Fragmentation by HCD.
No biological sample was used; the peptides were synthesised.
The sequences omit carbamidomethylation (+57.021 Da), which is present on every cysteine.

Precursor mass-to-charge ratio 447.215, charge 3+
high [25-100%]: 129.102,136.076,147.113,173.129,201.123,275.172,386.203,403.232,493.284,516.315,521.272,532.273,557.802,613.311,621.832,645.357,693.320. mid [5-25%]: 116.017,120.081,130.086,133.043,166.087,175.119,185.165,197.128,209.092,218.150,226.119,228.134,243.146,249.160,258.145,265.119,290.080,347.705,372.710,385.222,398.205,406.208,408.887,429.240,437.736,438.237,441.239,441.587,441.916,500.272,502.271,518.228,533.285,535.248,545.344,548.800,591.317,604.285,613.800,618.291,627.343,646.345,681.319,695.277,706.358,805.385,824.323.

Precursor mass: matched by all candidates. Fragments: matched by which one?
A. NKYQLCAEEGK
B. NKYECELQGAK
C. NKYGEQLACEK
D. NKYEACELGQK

B: NKYECELQGAK. The matched b and y ions number 3 for A, 12 for B, 3 for C and 6 for D.

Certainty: 99%
Matched peaks: 147.113 [y1] | 218.150 [y2] | 275.172 [y3] | 403.232 [y4] | 516.315 [y5] | 645.357 [y6] | 805.385 [y7] | 243.146 [b2] | 406.208 [b3] | 535.248 [b4] | 695.277 [b5] | 824.323 [b6] | 129.102 [y1-H2O] | 130.086 [y1-NH3] | 201.123 [y2-NH3] | 258.145 [y3-NH3] | 385.222 [y4-H2O] | 386.203 [y4-NH3] | 627.343 [y6-H2O] | 604.285 [y10-H2O 2+] | 226.119 [b2-NH3] | 518.228 [b4-NH3] | 133.043 [immonium C(cam)] | 136.076 [immonium Y]